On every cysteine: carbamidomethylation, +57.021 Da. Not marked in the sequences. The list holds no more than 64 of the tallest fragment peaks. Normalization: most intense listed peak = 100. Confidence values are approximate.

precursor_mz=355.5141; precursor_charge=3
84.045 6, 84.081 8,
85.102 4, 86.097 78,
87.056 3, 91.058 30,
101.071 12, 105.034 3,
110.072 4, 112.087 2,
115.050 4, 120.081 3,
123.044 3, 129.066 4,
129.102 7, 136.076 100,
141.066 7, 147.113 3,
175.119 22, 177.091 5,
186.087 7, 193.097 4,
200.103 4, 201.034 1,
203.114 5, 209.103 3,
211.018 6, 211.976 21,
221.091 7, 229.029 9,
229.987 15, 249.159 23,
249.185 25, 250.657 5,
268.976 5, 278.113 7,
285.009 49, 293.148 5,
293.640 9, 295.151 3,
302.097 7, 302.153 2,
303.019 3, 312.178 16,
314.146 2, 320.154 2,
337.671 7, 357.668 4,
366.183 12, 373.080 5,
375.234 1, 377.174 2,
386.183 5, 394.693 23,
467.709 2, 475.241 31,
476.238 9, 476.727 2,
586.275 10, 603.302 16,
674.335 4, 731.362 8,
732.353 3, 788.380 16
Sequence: LYGGAQYHR
Assignment confidence: secure, 99%
Modified residues: none
Formula: C48H69N15O13
Intensity explained: 64%
Bond coverage: 7 of 8
Peak annotations: 84.05 [imm. Q-NH3], 86.10 [imm. L/I], 87.06 [internal GG-CO], 101.07 [imm. Q], 110.07 [imm. H], 112.09 [imm. R-NH3], 115.05 [internal GG], 129.07 [internal GA], 136.08 [imm. Y], 175.12 [y1], 186.09 [internal GGA], 193.10 [internal YG-CO], 200.10 [internal AQ], 221.09 [internal YG], 249.16 [a2], 278.11 [internal YGG], 293.64 [y4-NH3^2+], 295.15 [y2-NH3], 302.15 [y4^2+], 312.18 [y2], 314.15 [internal GGAQ], 337.67 [y5^2+], 357.67 [y6-NH3^2+], 366.18 [y6^2+], 386.18 [y7-NH3^2+], 394.69 [y7^2+], 467.71 [y8-NH3^2+], 475.24 [y3], 586.28 [y4-NH3], 603.30 [y4], 674.34 [y5], 731.36 [y6], 788.38 [y7]

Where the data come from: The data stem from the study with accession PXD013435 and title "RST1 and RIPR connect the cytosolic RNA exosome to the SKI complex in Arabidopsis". The origin of the sample is Arabidopsis thaliana. The sample: strain: Col-0; material: flower buds. Proteolysis: trypsin. The peptides were measured on Q Exactive.